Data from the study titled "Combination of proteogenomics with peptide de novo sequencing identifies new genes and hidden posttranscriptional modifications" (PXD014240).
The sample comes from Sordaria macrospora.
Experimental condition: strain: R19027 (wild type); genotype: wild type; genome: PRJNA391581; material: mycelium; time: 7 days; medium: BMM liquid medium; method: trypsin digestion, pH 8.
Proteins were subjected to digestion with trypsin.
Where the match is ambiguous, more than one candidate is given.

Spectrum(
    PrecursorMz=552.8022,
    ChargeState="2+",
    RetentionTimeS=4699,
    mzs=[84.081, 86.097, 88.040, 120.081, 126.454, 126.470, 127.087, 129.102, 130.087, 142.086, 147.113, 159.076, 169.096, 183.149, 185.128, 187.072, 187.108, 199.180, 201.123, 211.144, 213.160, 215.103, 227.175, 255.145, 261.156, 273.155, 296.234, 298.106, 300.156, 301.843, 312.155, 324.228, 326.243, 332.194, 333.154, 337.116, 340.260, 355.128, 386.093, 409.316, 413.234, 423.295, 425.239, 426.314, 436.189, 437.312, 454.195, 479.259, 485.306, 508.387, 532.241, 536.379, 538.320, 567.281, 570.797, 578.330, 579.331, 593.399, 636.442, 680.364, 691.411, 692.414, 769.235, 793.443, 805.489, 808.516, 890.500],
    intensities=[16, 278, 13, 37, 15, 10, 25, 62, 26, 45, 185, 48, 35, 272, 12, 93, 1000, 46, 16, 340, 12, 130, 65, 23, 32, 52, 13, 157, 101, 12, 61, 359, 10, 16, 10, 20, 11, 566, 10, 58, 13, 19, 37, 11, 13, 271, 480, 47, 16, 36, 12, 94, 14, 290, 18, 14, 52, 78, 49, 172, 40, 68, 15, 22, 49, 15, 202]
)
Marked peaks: 84.081 [imm. K-NH3] | 86.097 [imm. L/I] | 88.040 [a1] | 129.102 [y1-H2O] | 130.087 [y1-NH3] | 147.113 [y1] | 183.149 [int(PI-CO)] | 187.108 [a2] | 199.180 [int(II-CO)] | 211.144 [int(PI)] | 213.160 [int(LV)] | 215.103 [b2] | 227.175 [int(II)] | 298.106 [y2] | 312.155 [b3] | 324.228 [int(PII)] | 326.243 [int(ILV)] | 337.116 [y3-H2O] | 340.260 [int(IIL)] | 355.128 [y3] | 423.295 [int(VPII)] | 425.239 [b4] | 437.312 [int(PIIL)] | 454.195 [y4] | 536.379 [int(PIILV)] | 538.320 [b5] | 567.281 [y5] | 593.399 [int(PIILVG)] | 680.364 [y6] | 793.443 [y7] | 890.500 [y8]
Ranking: {"DVPIILVGC[Trioxidation]K": "90%"}
Modified residues: trioxidation on C9
Formula: C48H85N11O16S
Mass error: +0.2 ppm
Backbone bonds with an ion: 8 of 9
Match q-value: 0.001
Protein match: RHO1 protein (SMACR_06239, A0A8S8ZPP4)
Residues: 110-119